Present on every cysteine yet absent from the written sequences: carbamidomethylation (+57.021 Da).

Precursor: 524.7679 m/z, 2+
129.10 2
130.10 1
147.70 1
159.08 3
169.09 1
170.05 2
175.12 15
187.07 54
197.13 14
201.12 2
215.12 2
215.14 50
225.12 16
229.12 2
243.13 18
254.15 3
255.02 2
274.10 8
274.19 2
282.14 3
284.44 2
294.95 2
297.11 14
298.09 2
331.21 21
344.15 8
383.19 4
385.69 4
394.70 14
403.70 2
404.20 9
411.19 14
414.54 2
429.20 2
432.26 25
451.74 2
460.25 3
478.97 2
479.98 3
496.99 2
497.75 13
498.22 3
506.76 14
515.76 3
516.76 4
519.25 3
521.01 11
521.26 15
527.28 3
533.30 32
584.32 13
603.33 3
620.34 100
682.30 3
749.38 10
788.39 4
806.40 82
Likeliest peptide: ELGESTTGVR
Reliability: 0.99
PTMs: none
Calculated monoisotopic mass: 1047.5197 Da
Precursor mass error: +1.5 ppm
Bond coverage: 8 of 9
From protein: Protein kinase C-binding protein NELL2 (NELL2, Q99435)
Order not shown by the fragments: E1-L2
Assigned peaks: 175.12 = y1, 274.19 = y2, 331.21 = y3, 432.26 = y4, 533.30 = y5, 620.34 = y6, 749.38 = y7, 806.40 = y8, 403.70 = y8++, 243.13 = b2, 429.20 = b4, 788.39 = y8-H2O, 394.70 = y8-H2O++, 225.12 = b2-H2O, 282.14 = b3-H2O, 411.19 = b4-H2O, 498.22 = b5-H2O, 215.14 = a2, 515.76 = precursor-H2O++, 159.08 = internal TG, 187.07 = internal GE, 274.10 = internal GES

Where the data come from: Sample species: Homo sapiens. Fragmentation used: HCD.